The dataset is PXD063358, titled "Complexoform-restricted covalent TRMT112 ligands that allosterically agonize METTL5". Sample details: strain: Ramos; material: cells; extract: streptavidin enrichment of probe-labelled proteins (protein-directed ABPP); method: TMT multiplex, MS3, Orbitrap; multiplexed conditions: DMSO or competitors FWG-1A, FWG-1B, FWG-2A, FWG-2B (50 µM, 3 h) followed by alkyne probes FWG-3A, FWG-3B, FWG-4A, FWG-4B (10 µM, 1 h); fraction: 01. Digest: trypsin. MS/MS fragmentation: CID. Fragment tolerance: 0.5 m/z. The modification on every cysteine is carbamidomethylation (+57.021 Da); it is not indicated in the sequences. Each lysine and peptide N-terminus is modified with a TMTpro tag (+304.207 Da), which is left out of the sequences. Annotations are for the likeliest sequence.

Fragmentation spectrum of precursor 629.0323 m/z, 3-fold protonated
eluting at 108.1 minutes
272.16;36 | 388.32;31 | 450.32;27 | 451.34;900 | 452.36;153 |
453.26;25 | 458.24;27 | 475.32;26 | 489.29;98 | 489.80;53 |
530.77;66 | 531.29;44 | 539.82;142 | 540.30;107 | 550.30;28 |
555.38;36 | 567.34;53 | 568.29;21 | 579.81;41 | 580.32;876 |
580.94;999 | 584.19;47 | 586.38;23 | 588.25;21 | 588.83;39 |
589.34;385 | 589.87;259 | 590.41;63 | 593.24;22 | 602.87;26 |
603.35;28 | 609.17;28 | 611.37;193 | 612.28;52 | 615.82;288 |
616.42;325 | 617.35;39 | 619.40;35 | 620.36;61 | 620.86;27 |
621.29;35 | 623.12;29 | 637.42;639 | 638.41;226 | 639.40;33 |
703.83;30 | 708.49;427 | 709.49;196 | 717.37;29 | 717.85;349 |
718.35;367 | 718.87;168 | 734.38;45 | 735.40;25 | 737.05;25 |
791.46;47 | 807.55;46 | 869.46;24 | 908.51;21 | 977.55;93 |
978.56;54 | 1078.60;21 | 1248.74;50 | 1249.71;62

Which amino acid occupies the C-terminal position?
Lysine [K].

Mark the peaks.
451.34 [y1], 637.42 [y2], 708.49 [y3], 807.55 [y4], 908.51 [y5], 550.30 [b3], 734.38 [b5], 791.46 [b6], 977.55 [b7], 489.29 [b7++], 1078.60 [b8], 539.82 [b8++], 589.34 [b9++], 1248.74 [b10], 718.35 [b11++], 619.40 [y2-H2O], 620.36 [y2-NH3], 603.35 [b4-H2O], 580.32 [b9-H2O++], 615.82 [b10-H2O++], 452.36 [y1 13C], 638.41 [y2 13C], 709.49 [y3 13C], 735.40 [b5 13C], 978.56 [b7 13C]

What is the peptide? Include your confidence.
SGTALGWTVAWK
How sure: 99%

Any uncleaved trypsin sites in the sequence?
Missed cleavages: none.

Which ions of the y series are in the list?
y1, y2, y3, y4 and y5.

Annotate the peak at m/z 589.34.
The m/z 589.34 peak is b9++, meaning the first 9 residues (SGTALGWTV), charge 2+.

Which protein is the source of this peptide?
Streptavidin (P22629, Streptomyces avidinii), residues 93 to 104.